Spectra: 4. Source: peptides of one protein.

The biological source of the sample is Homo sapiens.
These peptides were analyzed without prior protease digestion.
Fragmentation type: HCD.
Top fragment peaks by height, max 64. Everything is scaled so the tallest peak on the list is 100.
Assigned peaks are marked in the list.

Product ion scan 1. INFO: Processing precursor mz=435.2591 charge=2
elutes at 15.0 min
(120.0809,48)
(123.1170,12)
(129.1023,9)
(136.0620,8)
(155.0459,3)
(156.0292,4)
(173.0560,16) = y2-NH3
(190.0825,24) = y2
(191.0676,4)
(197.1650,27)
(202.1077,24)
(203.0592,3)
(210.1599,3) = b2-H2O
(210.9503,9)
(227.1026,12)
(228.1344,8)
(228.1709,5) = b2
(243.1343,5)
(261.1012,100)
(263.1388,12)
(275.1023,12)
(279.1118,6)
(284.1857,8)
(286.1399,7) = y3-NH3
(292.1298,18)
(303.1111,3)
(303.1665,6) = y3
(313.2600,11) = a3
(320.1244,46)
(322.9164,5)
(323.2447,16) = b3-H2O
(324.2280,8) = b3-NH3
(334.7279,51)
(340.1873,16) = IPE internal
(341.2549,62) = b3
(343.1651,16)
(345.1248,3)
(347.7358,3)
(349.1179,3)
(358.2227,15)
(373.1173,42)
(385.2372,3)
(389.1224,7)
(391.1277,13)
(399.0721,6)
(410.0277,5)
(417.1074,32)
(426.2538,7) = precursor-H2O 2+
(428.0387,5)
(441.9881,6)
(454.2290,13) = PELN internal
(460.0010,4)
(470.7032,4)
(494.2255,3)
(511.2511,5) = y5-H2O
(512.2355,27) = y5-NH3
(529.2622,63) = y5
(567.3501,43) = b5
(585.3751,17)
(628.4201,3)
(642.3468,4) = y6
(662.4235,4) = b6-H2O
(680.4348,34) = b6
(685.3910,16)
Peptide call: KVIPELNG [0.98]

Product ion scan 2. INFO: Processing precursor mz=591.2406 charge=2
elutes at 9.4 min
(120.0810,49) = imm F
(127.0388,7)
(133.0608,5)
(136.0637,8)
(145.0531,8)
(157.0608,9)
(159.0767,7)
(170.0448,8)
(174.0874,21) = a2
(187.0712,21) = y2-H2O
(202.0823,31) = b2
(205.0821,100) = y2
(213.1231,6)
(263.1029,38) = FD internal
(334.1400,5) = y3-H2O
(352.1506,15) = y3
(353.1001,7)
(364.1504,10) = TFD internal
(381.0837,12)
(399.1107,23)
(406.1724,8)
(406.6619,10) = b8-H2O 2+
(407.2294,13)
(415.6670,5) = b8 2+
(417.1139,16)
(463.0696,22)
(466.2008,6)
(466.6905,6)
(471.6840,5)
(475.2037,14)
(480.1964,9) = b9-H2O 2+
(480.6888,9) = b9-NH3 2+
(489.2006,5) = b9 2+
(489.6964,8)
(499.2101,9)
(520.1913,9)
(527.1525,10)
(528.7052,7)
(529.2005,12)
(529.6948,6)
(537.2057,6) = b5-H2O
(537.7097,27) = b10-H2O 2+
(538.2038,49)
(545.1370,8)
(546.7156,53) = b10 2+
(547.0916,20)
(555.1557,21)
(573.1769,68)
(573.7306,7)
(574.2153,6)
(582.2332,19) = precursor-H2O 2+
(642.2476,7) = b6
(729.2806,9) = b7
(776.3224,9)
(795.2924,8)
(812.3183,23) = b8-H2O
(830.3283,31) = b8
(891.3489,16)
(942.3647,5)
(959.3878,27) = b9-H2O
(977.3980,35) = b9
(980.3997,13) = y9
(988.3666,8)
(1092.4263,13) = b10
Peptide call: NSDTHSSTFDA [0.99]

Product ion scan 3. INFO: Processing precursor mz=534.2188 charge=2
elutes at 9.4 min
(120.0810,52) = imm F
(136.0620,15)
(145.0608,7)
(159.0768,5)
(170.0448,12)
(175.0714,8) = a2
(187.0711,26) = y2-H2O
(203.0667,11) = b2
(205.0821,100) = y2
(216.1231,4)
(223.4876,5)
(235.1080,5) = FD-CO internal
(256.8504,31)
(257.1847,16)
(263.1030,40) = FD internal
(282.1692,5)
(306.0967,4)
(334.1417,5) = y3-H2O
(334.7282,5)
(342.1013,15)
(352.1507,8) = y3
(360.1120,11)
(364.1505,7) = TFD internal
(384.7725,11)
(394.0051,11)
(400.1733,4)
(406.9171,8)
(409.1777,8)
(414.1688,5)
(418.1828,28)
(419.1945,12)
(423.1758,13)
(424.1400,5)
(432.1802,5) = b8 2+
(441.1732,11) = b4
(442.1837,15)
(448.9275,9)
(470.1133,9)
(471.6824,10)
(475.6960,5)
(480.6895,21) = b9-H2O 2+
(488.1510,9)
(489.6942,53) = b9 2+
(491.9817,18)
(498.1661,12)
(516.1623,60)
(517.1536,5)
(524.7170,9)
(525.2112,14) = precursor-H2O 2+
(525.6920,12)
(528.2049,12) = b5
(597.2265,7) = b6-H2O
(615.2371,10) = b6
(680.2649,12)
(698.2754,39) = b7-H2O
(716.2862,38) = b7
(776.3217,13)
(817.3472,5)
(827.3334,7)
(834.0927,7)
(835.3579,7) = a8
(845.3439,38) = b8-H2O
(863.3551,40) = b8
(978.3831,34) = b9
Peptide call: SDTHSSTFDA [0.99]

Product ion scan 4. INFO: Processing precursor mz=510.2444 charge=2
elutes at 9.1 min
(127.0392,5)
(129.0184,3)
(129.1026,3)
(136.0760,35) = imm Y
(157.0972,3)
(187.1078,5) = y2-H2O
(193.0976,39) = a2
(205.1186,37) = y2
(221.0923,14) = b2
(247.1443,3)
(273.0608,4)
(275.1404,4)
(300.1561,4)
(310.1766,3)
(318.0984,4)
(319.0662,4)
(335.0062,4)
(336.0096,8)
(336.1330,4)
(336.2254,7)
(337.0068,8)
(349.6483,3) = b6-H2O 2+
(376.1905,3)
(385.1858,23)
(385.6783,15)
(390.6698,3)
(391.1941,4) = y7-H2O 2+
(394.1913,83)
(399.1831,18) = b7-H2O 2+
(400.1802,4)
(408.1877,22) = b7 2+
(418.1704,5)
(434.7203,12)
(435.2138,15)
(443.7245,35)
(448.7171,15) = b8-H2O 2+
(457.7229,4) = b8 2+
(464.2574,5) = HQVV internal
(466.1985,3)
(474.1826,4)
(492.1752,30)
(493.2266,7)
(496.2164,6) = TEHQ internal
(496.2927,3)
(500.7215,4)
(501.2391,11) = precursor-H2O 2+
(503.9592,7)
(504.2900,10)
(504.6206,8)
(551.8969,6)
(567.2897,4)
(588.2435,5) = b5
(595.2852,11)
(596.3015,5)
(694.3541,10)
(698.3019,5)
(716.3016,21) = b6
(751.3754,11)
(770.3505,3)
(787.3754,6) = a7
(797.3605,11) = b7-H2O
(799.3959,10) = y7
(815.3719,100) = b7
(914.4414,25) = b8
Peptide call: GYTEHQVVS [0.98]

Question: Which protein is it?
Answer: Glyceraldehyde-3-phosphate dehydrogenase (GAPDH, P04406).

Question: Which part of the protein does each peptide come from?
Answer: KVIPELNG (219-226), GYTEHQVVS (275-283), NSDTHSSTFDA (287-297), SDTHSSTFDA (288-297).

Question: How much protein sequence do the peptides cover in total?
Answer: 28 of 335 amino acid residues (8%).